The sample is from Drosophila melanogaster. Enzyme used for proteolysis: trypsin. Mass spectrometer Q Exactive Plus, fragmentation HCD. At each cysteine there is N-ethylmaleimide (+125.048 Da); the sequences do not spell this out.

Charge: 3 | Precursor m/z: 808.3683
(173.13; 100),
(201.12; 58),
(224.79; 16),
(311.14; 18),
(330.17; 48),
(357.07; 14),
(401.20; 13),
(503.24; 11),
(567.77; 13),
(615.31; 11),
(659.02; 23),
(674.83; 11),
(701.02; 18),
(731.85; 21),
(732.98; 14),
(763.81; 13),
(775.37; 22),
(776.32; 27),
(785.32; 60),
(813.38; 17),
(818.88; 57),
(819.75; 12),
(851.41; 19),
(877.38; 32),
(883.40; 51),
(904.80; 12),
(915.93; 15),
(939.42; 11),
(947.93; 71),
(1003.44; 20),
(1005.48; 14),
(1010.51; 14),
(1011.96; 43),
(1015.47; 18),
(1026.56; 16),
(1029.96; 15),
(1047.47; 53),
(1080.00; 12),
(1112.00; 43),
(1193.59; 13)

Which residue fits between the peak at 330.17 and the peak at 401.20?
The gap is 71.03, which matches alanine (A), residue mass 71.04.

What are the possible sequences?
- SLEAQEESSNTLEKPM[+15.9949]ENQSR | 0.99

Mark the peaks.
173.13 is a(2); 201.12 is b(2); 330.17 is b(3); 401.20 is b(4); 503.24 is y(8)^2; 567.77 is y(9)^2; 615.31 is y(10)-18^2; 674.83 is y(11)^2; 731.85 is y(12)^2; 775.37 is y(13)^2; 813.38 is b(15)-18^2; 818.88 is y(14)^2; 851.41 is y(15)-64^2; 877.38 is y(7); 883.40 is y(15)^2; 915.93 is y(16)-64^2; 947.93 is y(16)^2; 1003.44 is y(17)-17^2; 1005.48 is y(8); 1011.96 is y(17)^2; 1015.47 is y(18)-64^2; 1047.47 is y(18)^2; 1080.00 is y(19)-64^2; 1112.00 is y(19)^2